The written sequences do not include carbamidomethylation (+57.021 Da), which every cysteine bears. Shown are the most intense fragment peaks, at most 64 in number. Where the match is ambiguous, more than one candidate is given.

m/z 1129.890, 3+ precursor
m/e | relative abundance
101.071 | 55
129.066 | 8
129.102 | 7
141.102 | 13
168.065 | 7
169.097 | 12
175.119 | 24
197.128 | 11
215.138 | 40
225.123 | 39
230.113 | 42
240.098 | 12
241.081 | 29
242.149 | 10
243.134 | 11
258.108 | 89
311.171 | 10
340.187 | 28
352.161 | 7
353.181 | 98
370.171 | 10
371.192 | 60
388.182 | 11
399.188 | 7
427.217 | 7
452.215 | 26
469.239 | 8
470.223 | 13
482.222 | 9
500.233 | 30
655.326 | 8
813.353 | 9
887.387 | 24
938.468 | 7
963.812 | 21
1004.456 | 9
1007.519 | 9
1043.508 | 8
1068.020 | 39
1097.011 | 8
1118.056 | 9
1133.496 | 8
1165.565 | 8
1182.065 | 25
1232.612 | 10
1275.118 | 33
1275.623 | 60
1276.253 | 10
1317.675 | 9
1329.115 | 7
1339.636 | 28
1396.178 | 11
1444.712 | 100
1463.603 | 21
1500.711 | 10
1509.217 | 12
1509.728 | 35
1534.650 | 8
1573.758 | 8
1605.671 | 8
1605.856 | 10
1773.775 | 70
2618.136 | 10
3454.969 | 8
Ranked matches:
  EIQEPLESVEVNQETFRLLEEENQESLR | fairly high
Modifications: none; Molecular formula: C144H231N39O55; Matched intensity: 67%; Bonds covered: 11 of 27; From protein: Nestin (NES, P48681)
Peak assignments: 1444.712 [y24(2+)]; 353.181 [b3-18]; 258.108 [internal QE]; 371.192 [b3]; 1275.623 [y21(2+) iso1]; 101.071 [immonium Q]; 230.113 [internal QE-28]; 215.138 [a2]; 1068.020 [y17(2+)]; 225.123 [b2-18]; 1509.728 [y25(2+) iso1]; 1275.118 [y21(2+)]; 500.233 [b4]; 1339.636 [y22(2+)]; 340.187 [internal EPL]; 1182.065 [y19(2+)]; 175.119 [y1]; 240.098 [internal QE-18]; 1509.217 [y25(2+)]; 243.134 [b2]; 1396.178 [y23(2+)]; 242.149 [internal IQ]; 1500.711 [y25-17(2+)]; 482.222 [b4-18]; 1004.456 [y8]; 1133.496 [y9]; 655.326 [internal PLESVE]; 938.468 [y15-17(2+)]; 427.217 [internal PLES]

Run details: The sample originates from Homo sapiens. The sample: method: strong cation exchange fractionation; extract: strong cation exchange peptide fraction; fraction: SCX fraction 5. Protease used: trypsin. How were the ions fragmented? By HCD.